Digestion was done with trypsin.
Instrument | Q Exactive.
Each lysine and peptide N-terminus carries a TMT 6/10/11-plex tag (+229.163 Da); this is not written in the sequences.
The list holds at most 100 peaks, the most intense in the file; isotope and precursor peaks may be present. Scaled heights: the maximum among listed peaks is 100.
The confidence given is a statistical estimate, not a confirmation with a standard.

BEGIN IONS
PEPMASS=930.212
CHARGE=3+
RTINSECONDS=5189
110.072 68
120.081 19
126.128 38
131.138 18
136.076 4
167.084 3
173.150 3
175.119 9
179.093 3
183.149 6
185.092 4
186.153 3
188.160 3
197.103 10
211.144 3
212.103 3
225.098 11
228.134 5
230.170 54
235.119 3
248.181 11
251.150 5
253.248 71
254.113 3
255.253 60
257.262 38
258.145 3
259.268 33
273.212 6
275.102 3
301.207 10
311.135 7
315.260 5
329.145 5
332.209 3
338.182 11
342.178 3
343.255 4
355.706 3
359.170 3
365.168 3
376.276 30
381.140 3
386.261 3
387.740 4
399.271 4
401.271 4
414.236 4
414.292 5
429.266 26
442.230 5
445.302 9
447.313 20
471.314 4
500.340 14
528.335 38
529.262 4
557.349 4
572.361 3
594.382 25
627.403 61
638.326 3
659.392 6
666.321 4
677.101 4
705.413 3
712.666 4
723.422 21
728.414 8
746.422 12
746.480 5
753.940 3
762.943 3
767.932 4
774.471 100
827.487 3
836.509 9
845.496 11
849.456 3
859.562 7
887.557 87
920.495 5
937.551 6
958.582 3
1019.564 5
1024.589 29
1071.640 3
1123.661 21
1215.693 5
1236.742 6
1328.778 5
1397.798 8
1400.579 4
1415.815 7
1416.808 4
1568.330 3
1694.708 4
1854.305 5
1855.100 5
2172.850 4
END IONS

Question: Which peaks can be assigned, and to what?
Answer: immonium H at 110.072, immonium F at 120.081, reporter ion at 126.128, reporter ion at 131.138, internal IP-CO at 183.149, internal PS at 185.092, internal SH-CO at 197.103, internal IP at 211.144, internal SH at 225.098, internal QV at 228.134, cleaved tag at 230.170, internal HL at 251.150, internal SGL at 258.145, a1 at 273.212, b1 at 301.207, internal PSSG at 329.145, internal LSH at 338.182, y1 at 376.276, a2 at 401.271, b2 at 429.266, internal PSSGL at 442.230, y2 at 447.313, a3 at 500.340, b3 at 528.335, internal PSSGLS at 529.262, y3 at 594.382, b4 at 627.403, y4-H2O at 705.413, y4 at 723.422, a5 at 746.480, b13-H2O²⁺ at 767.932, b5 at 774.471, y5 at 836.509, a6 at 859.562, b6 at 887.557, y6 at 937.551, y7 at 1024.589, b8 at 1071.640, y8 at 1123.661, b10 at 1215.693, y9 at 1236.742, b11 at 1328.778, b12-H2O at 1397.798, b12 at 1415.815, b12 13C at 1416.808

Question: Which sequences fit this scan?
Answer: AQVVFIPSSGLSHLVSTLEFAK, 0.99

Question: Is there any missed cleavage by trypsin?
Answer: Missed sites: 0.